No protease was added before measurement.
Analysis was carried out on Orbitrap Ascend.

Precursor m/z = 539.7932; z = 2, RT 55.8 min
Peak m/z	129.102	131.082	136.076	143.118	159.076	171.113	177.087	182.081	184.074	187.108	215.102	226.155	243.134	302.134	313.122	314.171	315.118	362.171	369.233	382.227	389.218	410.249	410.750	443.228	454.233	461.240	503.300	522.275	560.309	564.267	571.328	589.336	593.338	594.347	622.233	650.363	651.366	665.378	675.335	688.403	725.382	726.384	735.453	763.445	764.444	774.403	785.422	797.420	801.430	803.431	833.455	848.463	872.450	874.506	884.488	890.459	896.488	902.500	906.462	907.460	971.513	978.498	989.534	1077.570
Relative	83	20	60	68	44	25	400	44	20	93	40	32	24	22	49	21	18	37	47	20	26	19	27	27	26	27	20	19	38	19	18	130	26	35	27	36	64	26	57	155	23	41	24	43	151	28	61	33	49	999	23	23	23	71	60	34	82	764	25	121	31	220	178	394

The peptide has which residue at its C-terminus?
A (alanine).

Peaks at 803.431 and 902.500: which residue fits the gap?
The spacing of 99.069 matches valine (V), whose residue mass is 99.068.

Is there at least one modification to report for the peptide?
No, none to report.

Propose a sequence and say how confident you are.
1. KPYTVVDVSA - confident

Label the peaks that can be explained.
803.431  b7
902.500  b8
177.087  y2
989.534  b9
688.403  b6
589.336  b5
187.108  internal-VS
874.506  a8
785.422  b7-H2O
884.488  b8-H2O
136.076  imm(Y)
675.335  internal-PYTVVD
159.076  y2-H2O
215.102  internal-VD
560.309  internal-PYTVV
362.171  internal-PYT
226.155  b2
971.513  b9-H2O
461.240  internal-PYTV
389.218  b3
302.134  internal-DVS
314.171  internal-VVD
571.328  b5-H2O

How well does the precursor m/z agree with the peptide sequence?
The error is +1.1 ppm, given a calculated m/z of 539.7926.

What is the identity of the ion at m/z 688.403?
m/z 688.403 is due to b6, that is, the first 6 residues (KPYTVV), charge 1+.

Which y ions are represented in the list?
y2.

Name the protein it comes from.
Inactive tyrosine-protein kinase PEAK1 (PEAK1, Q9H792), residues 473 to 482.